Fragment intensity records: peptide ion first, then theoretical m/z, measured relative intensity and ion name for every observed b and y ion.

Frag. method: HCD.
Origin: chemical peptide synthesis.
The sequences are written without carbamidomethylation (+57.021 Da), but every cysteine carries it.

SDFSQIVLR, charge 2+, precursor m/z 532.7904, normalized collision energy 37
[175.119, 340] y1
[203.066, 250] b2
[288.203, 190] y2
[350.135, 80] b3
[387.271, 340] y3
[437.167, 20] b4
[500.355, 450] y4
[565.225, 10] b5
[628.414, 400] y5
[715.446, 999] y6
[862.515, 370] y7
[977.541, 30] y8

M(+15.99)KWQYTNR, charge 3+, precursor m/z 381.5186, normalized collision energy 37
[175.119, 749] y1
[276.138, 100] b2
[289.162, 519] y2
[390.210, 999] y3
[462.217, 60] b3
[553.273, 350] y4
[590.276, 20] b4
[681.331, 50] y5
[867.411, 40] y6

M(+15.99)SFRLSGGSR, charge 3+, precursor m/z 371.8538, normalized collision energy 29
[160.090, 40] y3++
[175.119, 130] y1
[188.601, 40] y4++
[232.117, 50] y5++
[235.075, 30] b2
[262.151, 110] y2
[269.626, 40] b4++
[319.172, 230] y3
[326.168, 10] b5++
[366.709, 370] y7++
[376.194, 799] y4
[440.243, 889] y8++
[463.226, 450] y5
[483.759, 999] y9++
[538.244, 30] b4
[576.310, 200] y6

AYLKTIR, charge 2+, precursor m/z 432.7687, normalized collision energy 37
[175.119, 360] y1
[235.108, 300] b2
[259.176, 60] y4++
[288.203, 90] y2
[315.719, 60] y5++
[389.251, 589] y3
[397.250, 70] y6++
[517.346, 999] y4
[630.430, 919] y5
[793.493, 70] y6

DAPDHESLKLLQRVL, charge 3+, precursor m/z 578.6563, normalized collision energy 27
[132.102, 114] y1
[187.071, 228] b2
[371.253, 57] y6++
[387.271, 29] y3
[435.300, 57] y7++
[497.235, 29] b9++
[515.330, 200] y4
[535.358, 29] y9++
[553.777, 114] b10++
[599.880, 57] y10++
[628.414, 285] y5
[668.409, 257] y11++
[725.922, 200] y12++
[741.498, 228] y6
[774.449, 999] y13++
[865.369, 86] b8

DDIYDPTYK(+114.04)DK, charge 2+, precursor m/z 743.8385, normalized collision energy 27
[147.113, 20] y1
[231.061, 190] b2
[262.140, 40] y2
[344.145, 539] b3
[433.224, 160] y6++
[490.738, 30] y7++
[504.278, 120] y3
[507.209, 60] b4
[572.269, 40] y8++
[622.235, 50] b5
[628.812, 40] y9++
[667.341, 70] y4
[768.389, 50] y5
[865.441, 999] y6
[980.468, 460] y7
[1143.532, 410] y8
[1256.616, 20] y9

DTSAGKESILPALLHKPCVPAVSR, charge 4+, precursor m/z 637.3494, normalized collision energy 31
[175.119, 40] y1
[217.082, 80] b2
[262.151, 20] y2
[265.158, 120] y5++
[361.219, 30] y3
[375.151, 10] b4
[388.675, 20] b8++
[432.173, 20] b5
[432.257, 40] y4
[443.234, 60] y8++
[445.217, 10] b9++
[459.599, 20] y12+++
[483.278, 20] y13+++
[501.759, 20] b10++
[507.282, 110] y9++
[515.629, 470] y14+++
[529.309, 360] y5
[550.285, 20] b11++
[553.324, 50] y15+++
[560.267, 50] b6
[575.811, 190] y10++
[585.804, 10] b12++
[628.378, 70] y6
[632.353, 140] y11++
[673.363, 90] b19+++
[688.895, 170] y12++
[724.414, 170] y13++
[724.749, 10] y20+++
[772.940, 999] y14++
[776.342, 200] b8
[788.408, 20] y7
[829.482, 50] y15++
[885.461, 609] y8
[889.426, 320] b9
[929.540, 20] y17++
[994.062, 20] y18++
[1002.510, 110] b10
[1009.541, 10] b19++
[1013.556, 100] y9
[1150.615, 60] y10
[1170.600, 30] b12